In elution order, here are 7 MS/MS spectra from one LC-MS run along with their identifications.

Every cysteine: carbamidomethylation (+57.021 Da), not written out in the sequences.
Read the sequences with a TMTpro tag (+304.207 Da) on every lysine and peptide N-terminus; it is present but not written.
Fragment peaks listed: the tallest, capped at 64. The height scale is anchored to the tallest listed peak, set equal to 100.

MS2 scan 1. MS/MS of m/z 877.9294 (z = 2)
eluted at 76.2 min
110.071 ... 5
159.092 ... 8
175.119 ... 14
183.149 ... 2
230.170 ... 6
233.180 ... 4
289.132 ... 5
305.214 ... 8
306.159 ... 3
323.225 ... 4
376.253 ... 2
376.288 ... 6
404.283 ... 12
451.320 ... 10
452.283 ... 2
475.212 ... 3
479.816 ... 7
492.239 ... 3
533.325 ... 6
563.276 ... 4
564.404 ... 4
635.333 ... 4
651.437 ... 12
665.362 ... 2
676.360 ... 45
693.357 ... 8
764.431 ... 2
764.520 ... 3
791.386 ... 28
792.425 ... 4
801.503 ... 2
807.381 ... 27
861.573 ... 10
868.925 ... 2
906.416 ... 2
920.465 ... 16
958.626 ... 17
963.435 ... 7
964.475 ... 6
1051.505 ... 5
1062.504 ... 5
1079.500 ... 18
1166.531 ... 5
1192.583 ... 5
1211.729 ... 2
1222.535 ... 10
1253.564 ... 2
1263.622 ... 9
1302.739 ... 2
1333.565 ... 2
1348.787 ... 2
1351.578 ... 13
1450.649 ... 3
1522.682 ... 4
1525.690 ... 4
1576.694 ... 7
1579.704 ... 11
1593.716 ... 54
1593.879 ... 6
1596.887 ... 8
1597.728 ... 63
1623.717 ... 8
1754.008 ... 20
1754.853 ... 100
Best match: VECVGDDIAWMR
Match probability: 99%
Other possibilities: none close
Peak annotations:
110.071 ... 5 [?]
159.092 ... 8 [imm. W]
175.119 ... 14 [y(1)]
183.149 ... 2 [?]
230.170 ... 6 [?]
233.180 ... 4 [?]
289.132 ... 5 [y(2)-NH3]
305.214 ... 8 [whole tag]
306.159 ... 3 [y(2)]
323.225 ... 4 [?]
376.253 ... 2 [?]
376.288 ... 6 [a(1)]
404.283 ... 12 [b(1)]
451.320 ... 10 [?]
452.283 ... 2 [?]
475.212 ... 3 [y(3)-NH3]
479.816 ... 7 [?]
492.239 ... 3 [y(3)]
533.325 ... 6 [b(2)]
563.276 ... 4 [y(4)]
564.404 ... 4 [?]
635.333 ... 4 [?]
651.437 ... 12 [?]
665.362 ... 2 [a(3)]
676.360 ... 45 [y(5)]
693.357 ... 8 [b(3)]
764.431 ... 2 [a(4)]
764.520 ... 3 [?]
791.386 ... 28 [y(6)]
792.425 ... 4 [b(4)]
801.503 ... 2 [?]
807.381 ... 27 [?]
861.573 ... 10 [?]
868.925 ... 2 [p-H2O(2+)]
906.416 ... 2 [y(7)]
920.465 ... 16 [?]
958.626 ... 17 [?]
963.435 ... 7 [y(8)]
964.475 ... 6 [b(6)]
1051.505 ... 5 [?]
1062.504 ... 5 [y(9)]
1079.500 ... 18 [b(7)]
1166.531 ... 5 [?]
1192.583 ... 5 [b(8)]
1211.729 ... 2 [?]
1222.535 ... 10 [y(10)]
1253.564 ... 2 [?]
1263.622 ... 9 [b(9)]
1302.739 ... 2 [?]
1333.565 ... 2 [y(11)-H2O]
1348.787 ... 2 [?]
1351.578 ... 13 [y(11)]
1450.649 ... 3 [?]
1522.682 ... 4 [?]
1525.690 ... 4 [?]
1576.694 ... 7 [?]
1579.704 ... 11 [?]
1593.716 ... 54 [?]
1593.879 ... 6 [?]
1596.887 ... 8 [?]
1597.728 ... 63 [?]
1623.717 ... 8 [?]
1754.008 ... 20 [?]
1754.853 ... 100 [p]
Probably co-isolated: AGSDGDIMDSSTETPPISIK (3+), giving y(1) = 451.320; y(2) = 564.404; b(4) = 635.333; y(3) = 651.437; y(4) = 764.520; b(6) = 807.381; y(5) = 861.573; b(7) = 920.465; y(6) = 958.626; b(8) = 1051.505; b(9) = 1166.531; b(10) = 1253.564

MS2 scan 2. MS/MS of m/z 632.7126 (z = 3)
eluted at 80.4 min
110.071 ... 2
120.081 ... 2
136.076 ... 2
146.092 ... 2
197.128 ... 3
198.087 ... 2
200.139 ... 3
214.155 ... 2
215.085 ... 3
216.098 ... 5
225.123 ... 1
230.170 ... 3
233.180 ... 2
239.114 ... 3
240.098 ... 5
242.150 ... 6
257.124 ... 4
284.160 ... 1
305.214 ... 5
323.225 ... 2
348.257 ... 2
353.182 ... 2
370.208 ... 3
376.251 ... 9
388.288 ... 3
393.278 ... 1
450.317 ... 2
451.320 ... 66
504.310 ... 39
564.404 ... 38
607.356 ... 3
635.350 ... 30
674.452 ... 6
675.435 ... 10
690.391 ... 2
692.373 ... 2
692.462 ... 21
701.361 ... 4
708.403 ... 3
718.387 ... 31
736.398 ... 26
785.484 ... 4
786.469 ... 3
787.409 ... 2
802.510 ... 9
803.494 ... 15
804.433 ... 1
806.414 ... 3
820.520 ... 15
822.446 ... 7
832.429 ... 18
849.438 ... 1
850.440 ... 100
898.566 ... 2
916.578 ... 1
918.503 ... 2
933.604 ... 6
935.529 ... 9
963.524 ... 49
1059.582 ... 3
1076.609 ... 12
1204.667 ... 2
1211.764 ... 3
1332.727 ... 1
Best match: AQMTNILQQIK
Match probability: 99%
Other possibilities: none close
Peak annotations:
110.071 ... 2 [?]
120.081 ... 2 [?]
136.076 ... 2 [?]
146.092 ... 2 [?]
197.128 ... 3 [?]
198.087 ... 2 [int TN-H2O]
200.139 ... 3 [?]
214.155 ... 2 [int LQ-CO]
215.085 ... 3 [?]
216.098 ... 5 [int TN]
225.123 ... 1 [?]
230.170 ... 3 [?]
233.180 ... 2 [?]
239.114 ... 3 [?]
240.098 ... 5 [?]
242.150 ... 6 [int LQ]
257.124 ... 4 [int QQ]
284.160 ... 1 [?]
305.214 ... 5 [whole tag]
323.225 ... 2 [?]
348.257 ... 2 [a(1)]
353.182 ... 2 [?]
370.208 ... 3 [int LQQ]
376.251 ... 9 [b(1)]
388.288 ... 3 [?]
393.278 ... 1 [?]
450.317 ... 2 [?]
451.320 ... 66 [y(1)]
504.310 ... 39 [b(2)]
564.404 ... 38 [y(2)]
607.356 ... 3 [a(3)]
635.350 ... 30 [b(3)]
674.452 ... 6 [y(3)-H2O]
675.435 ... 10 [y(3)-NH3]
690.391 ... 2 [?]
692.373 ... 2 [?]
692.462 ... 21 [y(3)]
701.361 ... 4 [?]
708.403 ... 3 [a(4)]
718.387 ... 31 [b(4)-H2O]
736.398 ... 26 [b(4)]
785.484 ... 4 [?]
786.469 ... 3 [?]
787.409 ... 2 [?]
802.510 ... 9 [y(4)-H2O]
803.494 ... 15 [y(4)-NH3]
804.433 ... 1 [?]
806.414 ... 3 [?]
820.520 ... 15 [y(4)]
822.446 ... 7 [a(5)]
832.429 ... 18 [b(5)-H2O]
849.438 ... 1 [?]
850.440 ... 100 [b(5)]
898.566 ... 2 [?]
916.578 ... 1 [y(5)-NH3]
918.503 ... 2 [?]
933.604 ... 6 [y(5)]
935.529 ... 9 [a(6)]
963.524 ... 49 [b(6)]
1059.582 ... 3 [b(7)-NH3]
1076.609 ... 12 [b(7)]
1204.667 ... 2 [b(8)]
1211.764 ... 3 [?]
1332.727 ... 1 [b(9)]

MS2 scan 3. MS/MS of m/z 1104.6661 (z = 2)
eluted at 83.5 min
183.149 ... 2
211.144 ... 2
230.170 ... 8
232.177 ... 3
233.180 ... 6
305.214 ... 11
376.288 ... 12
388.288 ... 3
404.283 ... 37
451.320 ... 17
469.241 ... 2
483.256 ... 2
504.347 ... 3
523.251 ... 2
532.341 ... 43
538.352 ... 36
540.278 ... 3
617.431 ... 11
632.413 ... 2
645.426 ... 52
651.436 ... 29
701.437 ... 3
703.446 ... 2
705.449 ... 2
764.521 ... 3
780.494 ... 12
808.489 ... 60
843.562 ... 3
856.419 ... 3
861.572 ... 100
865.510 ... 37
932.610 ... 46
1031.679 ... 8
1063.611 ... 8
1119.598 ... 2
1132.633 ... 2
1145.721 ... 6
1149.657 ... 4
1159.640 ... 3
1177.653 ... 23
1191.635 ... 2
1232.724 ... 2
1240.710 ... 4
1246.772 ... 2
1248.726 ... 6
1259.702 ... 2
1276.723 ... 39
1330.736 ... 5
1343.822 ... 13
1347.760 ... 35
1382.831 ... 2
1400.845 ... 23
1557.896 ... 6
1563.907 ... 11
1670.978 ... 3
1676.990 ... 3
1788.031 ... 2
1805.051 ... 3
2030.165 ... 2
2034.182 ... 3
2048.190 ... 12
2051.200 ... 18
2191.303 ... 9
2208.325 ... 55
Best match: VQLYGPTNVAPIISK
Match probability: 99%
Other possibilities: none close
Peak annotations:
183.149 ... 2 [int PI-CO]
211.144 ... 2 [int PI]
230.170 ... 8 [?]
232.177 ... 3 [?]
233.180 ... 6 [?]
305.214 ... 11 [whole tag]
376.288 ... 12 [a(1)]
388.288 ... 3 [?]
404.283 ... 37 [b(1)]
451.320 ... 17 [y(1)]
469.241 ... 2 [?]
483.256 ... 2 [int PTNVA]
504.347 ... 3 [a(2)]
523.251 ... 2 [?]
532.341 ... 43 [b(2)]
538.352 ... 36 [y(2)]
540.278 ... 3 [?]
617.431 ... 11 [a(3)]
632.413 ... 2 [?]
645.426 ... 52 [b(3)]
651.436 ... 29 [y(3)]
701.437 ... 3 [?]
703.446 ... 2 [?]
705.449 ... 2 [?]
764.521 ... 3 [y(4)]
780.494 ... 12 [a(4)]
808.489 ... 60 [b(4)]
843.562 ... 3 [y(5)-H2O]
856.419 ... 3 [?]
861.572 ... 100 [y(5)]
865.510 ... 37 [b(5)]
932.610 ... 46 [y(6)]
1031.679 ... 8 [y(7)]
1063.611 ... 8 [b(7)]
1119.598 ... 2 [?]
1132.633 ... 2 [?]
1145.721 ... 6 [y(8)]
1149.657 ... 4 [a(8)]
1159.640 ... 3 [b(8)-H2O]
1177.653 ... 23 [b(8)]
1191.635 ... 2 [?]
1232.724 ... 2 [?]
1240.710 ... 4 [?]
1246.772 ... 2 [y(9)]
1248.726 ... 6 [a(9)]
1259.702 ... 2 [b(9)-NH3]
1276.723 ... 39 [b(9)]
1330.736 ... 5 [b(10)-NH3]
1343.822 ... 13 [y(10)]
1347.760 ... 35 [b(10)]
1382.831 ... 2 [y(11)-H2O]
1400.845 ... 23 [y(11)]
1557.896 ... 6 [b(12)]
1563.907 ... 11 [y(12)]
1670.978 ... 3 [b(13)]
1676.990 ... 3 [y(13)]
1788.031 ... 2 [y(14)-NH3]
1805.051 ... 3 [y(14)]
2030.165 ... 2 [?]
2034.182 ... 3 [?]
2048.190 ... 12 [?]
2051.200 ... 18 [?]
2191.303 ... 9 [?]
2208.325 ... 55 [p]

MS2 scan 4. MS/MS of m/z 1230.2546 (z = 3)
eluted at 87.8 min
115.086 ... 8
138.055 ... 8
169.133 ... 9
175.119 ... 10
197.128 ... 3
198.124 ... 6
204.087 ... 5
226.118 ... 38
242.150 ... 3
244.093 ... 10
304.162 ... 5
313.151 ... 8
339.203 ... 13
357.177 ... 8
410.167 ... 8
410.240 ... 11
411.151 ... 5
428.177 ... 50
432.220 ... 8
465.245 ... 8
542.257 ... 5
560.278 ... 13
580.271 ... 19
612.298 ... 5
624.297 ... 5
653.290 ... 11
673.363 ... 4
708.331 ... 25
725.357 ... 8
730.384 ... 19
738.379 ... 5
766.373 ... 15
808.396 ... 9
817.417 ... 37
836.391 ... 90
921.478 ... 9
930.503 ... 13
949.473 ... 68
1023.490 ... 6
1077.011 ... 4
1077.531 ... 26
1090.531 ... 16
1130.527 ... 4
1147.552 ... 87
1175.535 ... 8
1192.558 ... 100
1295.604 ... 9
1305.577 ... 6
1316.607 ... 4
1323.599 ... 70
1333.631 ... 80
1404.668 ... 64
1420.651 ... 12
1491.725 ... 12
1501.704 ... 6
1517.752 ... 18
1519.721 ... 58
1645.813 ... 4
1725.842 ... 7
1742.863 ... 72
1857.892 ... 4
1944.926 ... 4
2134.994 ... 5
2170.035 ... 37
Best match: CDQQIQDMPVPQSDPQLAWGCISGLQQER
Match probability: 99%
Other possibilities: none close
Peak annotations:
115.086 ... 8 [?]
138.055 ... 8 [?]
169.133 ... 9 [int PV-CO]
175.119 ... 10 [y(1)]
197.128 ... 3 [int PV]
198.124 ... 6 [int PQ-CO]
204.087 ... 5 [?]
226.118 ... 38 [int PQ]
242.150 ... 3 [int QI]
244.093 ... 10 [int DQ]
304.162 ... 5 [y(2)]
313.151 ... 8 [int PQS]
339.203 ... 13 [int PQL]
357.177 ... 8 [int IQD]
410.167 ... 8 [?]
410.240 ... 11 [int PQLA]
411.151 ... 5 [?]
428.177 ... 50 [int PQSD]
432.220 ... 8 [y(3)]
465.245 ... 8 [b(1)]
542.257 ... 5 [?]
560.278 ... 13 [y(4)]
580.271 ... 19 [b(2)]
612.298 ... 5 [?]
624.297 ... 5 [int PVPQSD]
653.290 ... 11 [int PQSDPQ]
673.363 ... 4 [y(5)]
708.331 ... 25 [b(3)]
725.357 ... 8 [?]
730.384 ... 19 [y(6)]
738.379 ... 5 [?]
766.373 ... 15 [?]
808.396 ... 9 [a(4)]
817.417 ... 37 [y(7)]
836.391 ... 90 [b(4)]
921.478 ... 9 [a(5)]
930.503 ... 13 [y(8)]
949.473 ... 68 [b(5)]
1023.490 ... 6 [?]
1077.011 ... 4 [y(19)-NH3(2+)]
1077.531 ... 26 [b(6)]
1090.531 ... 16 [y(9)]
1130.527 ... 4 [y(10)-NH3]
1147.552 ... 87 [y(10)]
1175.535 ... 8 [b(7)-NH3]
1192.558 ... 100 [b(7)]
1295.604 ... 9 [a(8)]
1305.577 ... 6 [b(8)-H2O]
1316.607 ... 4 [y(11)-NH3]
1323.599 ... 70 [b(8)]
1333.631 ... 80 [y(11)]
1404.668 ... 64 [y(12)]
1420.651 ... 12 [b(9)]
1491.725 ... 12 [a(10)]
1501.704 ... 6 [b(10)-H2O]
1517.752 ... 18 [y(13)]
1519.721 ... 58 [b(10)]
1645.813 ... 4 [y(14)]
1725.842 ... 7 [y(15)-NH3]
1742.863 ... 72 [y(15)]
1857.892 ... 4 [y(16)]
1944.926 ... 4 [y(17)]
2134.994 ... 5 [?]
2170.035 ... 37 [y(19)]

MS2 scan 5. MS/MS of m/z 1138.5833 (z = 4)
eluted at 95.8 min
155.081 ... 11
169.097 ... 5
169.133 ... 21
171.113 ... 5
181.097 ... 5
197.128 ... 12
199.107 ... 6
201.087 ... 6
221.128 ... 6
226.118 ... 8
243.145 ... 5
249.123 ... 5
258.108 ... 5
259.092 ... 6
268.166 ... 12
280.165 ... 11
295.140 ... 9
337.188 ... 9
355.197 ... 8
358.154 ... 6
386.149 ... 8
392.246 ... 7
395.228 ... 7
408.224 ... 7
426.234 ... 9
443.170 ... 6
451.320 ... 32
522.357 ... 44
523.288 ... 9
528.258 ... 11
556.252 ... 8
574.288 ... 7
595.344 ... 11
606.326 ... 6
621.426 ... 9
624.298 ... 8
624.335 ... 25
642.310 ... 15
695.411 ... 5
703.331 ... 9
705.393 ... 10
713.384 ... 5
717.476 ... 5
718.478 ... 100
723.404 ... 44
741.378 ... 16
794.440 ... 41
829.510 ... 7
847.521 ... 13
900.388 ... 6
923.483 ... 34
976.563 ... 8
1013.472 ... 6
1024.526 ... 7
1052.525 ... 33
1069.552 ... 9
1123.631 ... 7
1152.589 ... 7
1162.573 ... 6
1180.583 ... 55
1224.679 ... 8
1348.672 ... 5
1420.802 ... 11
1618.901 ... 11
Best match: SMTVAEEQPAGCGLSAGELPGLSASEVPTPVTFEEPVAK
Match probability: 99%
Other possibilities: none close
Peak annotations:
155.081 ... 11 [int PG]
169.097 ... 5 [int PA]
169.133 ... 21 [int VP-CO]
171.113 ... 5 [int VA]
181.097 ... 5 [int PT-H2O]
197.128 ... 12 [int VP]
199.107 ... 6 [int PT]
201.087 ... 6 [int AE]
221.128 ... 6 [int TF-CO]
226.118 ... 8 [int QP]
243.145 ... 5 [?]
249.123 ... 5 [int TF]
258.108 ... 5 [int EQ]
259.092 ... 6 [int EE]
268.166 ... 12 [int LPG]
280.165 ... 11 [?]
295.140 ... 9 [?]
337.188 ... 9 [?]
355.197 ... 8 [int PGLS]
358.154 ... 6 [?]
386.149 ... 8 [int PAGC]
392.246 ... 7 [b(1)]
395.228 ... 7 [int VPTP]
408.224 ... 7 [?]
426.234 ... 9 [int PGLSA]
443.170 ... 6 [int PAGCG]
451.320 ... 32 [y(1)]
522.357 ... 44 [y(2)]
523.288 ... 9 [b(2)]
528.258 ... 11 [?]
556.252 ... 8 [int PAGCGL]
574.288 ... 7 [int PVTFE]
595.344 ... 11 [?]
606.326 ... 6 [b(3)-H2O]
621.426 ... 9 [y(3)]
624.298 ... 8 [?]
624.335 ... 25 [b(3)]
642.310 ... 15 [?]
695.411 ... 5 [a(4)]
703.331 ... 9 [int PVTFEE]
705.393 ... 10 [b(4)-H2O]
713.384 ... 5 [?]
717.476 ... 5 [?]
718.478 ... 100 [y(4)]
723.404 ... 44 [b(4)]
741.378 ... 16 [?]
794.440 ... 41 [b(5)]
829.510 ... 7 [y(5)-H2O]
847.521 ... 13 [y(5)]
900.388 ... 6 [?]
923.483 ... 34 [b(6)]
976.563 ... 8 [y(6)]
1013.472 ... 6 [?]
1024.526 ... 7 [a(7)]
1052.525 ... 33 [b(7)]
1069.552 ... 9 [?]
1123.631 ... 7 [y(7)]
1152.589 ... 7 [a(8)]
1162.573 ... 6 [b(8)-H2O]
1180.583 ... 55 [b(8)]
1224.679 ... 8 [y(8)]
1348.672 ... 5 [b(10)]
1420.802 ... 11 [y(10)]
1618.901 ... 11 [y(12)]

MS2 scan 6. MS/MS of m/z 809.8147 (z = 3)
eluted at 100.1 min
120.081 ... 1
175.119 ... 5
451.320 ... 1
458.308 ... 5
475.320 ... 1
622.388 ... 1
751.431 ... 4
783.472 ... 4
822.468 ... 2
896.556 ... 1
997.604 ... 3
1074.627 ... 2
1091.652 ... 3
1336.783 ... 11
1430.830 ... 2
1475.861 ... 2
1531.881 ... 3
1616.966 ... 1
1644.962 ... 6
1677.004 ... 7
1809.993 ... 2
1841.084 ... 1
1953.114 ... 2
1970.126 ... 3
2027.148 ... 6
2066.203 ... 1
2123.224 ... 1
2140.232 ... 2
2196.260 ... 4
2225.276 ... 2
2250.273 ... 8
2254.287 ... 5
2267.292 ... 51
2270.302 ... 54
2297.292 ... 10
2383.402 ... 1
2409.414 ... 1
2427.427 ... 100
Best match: GIFEALRPLETLPVEGLIR
Match probability: 99%
Other possibilities: none close
Peak annotations:
120.081 ... 1 [imm. F]
175.119 ... 5 [y(1)]
451.320 ... 1 [?]
458.308 ... 5 [y(4)]
475.320 ... 1 [b(2)]
622.388 ... 1 [b(3)]
751.431 ... 4 [b(4)]
783.472 ... 4 [y(7)]
822.468 ... 2 [b(5)]
896.556 ... 1 [y(8)]
997.604 ... 3 [y(9)]
1074.627 ... 2 [b(7)-NH3]
1091.652 ... 3 [b(7)]
1336.783 ... 11 [y(12)]
1430.830 ... 2 [b(10)]
1475.861 ... 2 [y(13)-NH3]
1531.881 ... 3 [b(11)]
1616.966 ... 1 [a(12)]
1644.962 ... 6 [b(12)]
1677.004 ... 7 [y(15)]
1809.993 ... 2 [?]
1841.084 ... 1 [b(14)]
1953.114 ... 2 [y(17)]
1970.126 ... 3 [b(15)]
2027.148 ... 6 [b(16)]
2066.203 ... 1 [y(18)]
2123.224 ... 1 [b(17)-NH3]
2140.232 ... 2 [b(17)]
2196.260 ... 4 [?]
2225.276 ... 2 [?]
2250.273 ... 8 [?]
2254.287 ... 5 [?]
2267.292 ... 51 [?]
2270.302 ... 54 [?]
2297.292 ... 10 [?]
2383.402 ... 1 [?]
2409.414 ... 1 [?]
2427.427 ... 100 [p]

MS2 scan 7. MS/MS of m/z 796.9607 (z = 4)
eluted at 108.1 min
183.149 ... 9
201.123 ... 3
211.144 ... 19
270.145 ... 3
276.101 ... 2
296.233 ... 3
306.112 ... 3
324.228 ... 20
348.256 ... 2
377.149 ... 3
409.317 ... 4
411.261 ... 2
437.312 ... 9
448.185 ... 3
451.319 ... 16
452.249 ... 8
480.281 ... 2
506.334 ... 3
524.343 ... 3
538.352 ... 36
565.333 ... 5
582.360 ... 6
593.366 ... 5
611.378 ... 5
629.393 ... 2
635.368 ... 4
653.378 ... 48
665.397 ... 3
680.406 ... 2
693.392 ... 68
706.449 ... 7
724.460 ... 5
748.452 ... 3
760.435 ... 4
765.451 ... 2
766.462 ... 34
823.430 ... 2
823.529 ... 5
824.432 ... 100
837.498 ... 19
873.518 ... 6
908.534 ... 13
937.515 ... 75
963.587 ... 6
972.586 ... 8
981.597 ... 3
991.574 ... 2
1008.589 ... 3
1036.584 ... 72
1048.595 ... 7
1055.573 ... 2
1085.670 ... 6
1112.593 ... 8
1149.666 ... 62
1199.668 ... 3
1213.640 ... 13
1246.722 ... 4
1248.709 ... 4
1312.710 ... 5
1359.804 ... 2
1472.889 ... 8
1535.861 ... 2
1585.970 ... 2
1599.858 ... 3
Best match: M(+15.99)LQMLVLPLIISSLVTGM(+15.99)AALDSK
Match probability: 99%
Other possibilities: none close
Peak annotations:
183.149 ... 9 [int LP-CO]
201.123 ... 3 [int IS]
211.144 ... 19 [int LP]
270.145 ... 3 [?]
276.101 ... 2 [int GM(+15.99)A]
296.233 ... 3 [?]
306.112 ... 3 [int TGM(+15.99)]
324.228 ... 20 [int LPL]
348.256 ... 2 [?]
377.149 ... 3 [int TGM(+15.99)A]
409.317 ... 4 [?]
411.261 ... 2 [?]
437.312 ... 9 [int LPLI]
448.185 ... 3 [?]
451.319 ... 16 [y(1)]
452.249 ... 8 [b(1)]
480.281 ... 2 [?]
506.334 ... 3 [?]
524.343 ... 3 [int PLIIS]
538.352 ... 36 [y(2)]
565.333 ... 5 [b(2)]
582.360 ... 6 [?]
593.366 ... 5 [?]
611.378 ... 5 [int PLIISS]
629.393 ... 2 [b(3)-CH4SO]
635.368 ... 4 [y(3)-H2O]
653.378 ... 48 [y(3)]
665.397 ... 3 [a(3)]
680.406 ... 2 [?]
693.392 ... 68 [b(3)]
706.449 ... 7 [?]
724.460 ... 5 [?]
748.452 ... 3 [y(4)-H2O]
760.435 ... 4 [b(4)-CH4SO]
765.451 ... 2 [?]
766.462 ... 34 [y(4)]
823.430 ... 2 [?]
823.529 ... 5 [?]
824.432 ... 100 [b(4)]
837.498 ... 19 [y(5)]
873.518 ... 6 [b(5)-CH4SO]
908.534 ... 13 [y(6)]
937.515 ... 75 [b(5)]
963.587 ... 6 [?]
972.586 ... 8 [b(6)-CH4SO]
981.597 ... 3 [?]
991.574 ... 2 [y(7)-CH4SO]
1008.589 ... 3 [a(6)]
1036.584 ... 72 [b(6)]
1048.595 ... 7 [y(8)-CH4SO]
1055.573 ... 2 [y(7)]
1085.670 ... 6 [b(7)-CH4SO]
1112.593 ... 8 [y(8)]
1149.666 ... 62 [b(7)]
1199.668 ... 3 [?]
1213.640 ... 13 [y(9)]
1246.722 ... 4 [b(8)]
1248.709 ... 4 [y(10)-CH4SO]
1312.710 ... 5 [y(10)]
1359.804 ... 2 [b(9)]
1472.889 ... 8 [b(10)]
1535.861 ... 2 [y(13)-CH4SO]
1585.970 ... 2 [b(11)]
1599.858 ... 3 [y(13)]

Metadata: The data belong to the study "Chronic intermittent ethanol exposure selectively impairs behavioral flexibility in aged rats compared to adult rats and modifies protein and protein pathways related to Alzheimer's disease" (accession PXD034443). Sample: Rattus norvegicus. Conditions of this sample: material: hippocampus; time: aged (70 weeks old at start); tmt mix: ethanol gavage and water gavage rats; fraction: 18. Enzymatic digestion was performed using trypsin. Instrument of acquisition: Q Exactive HF.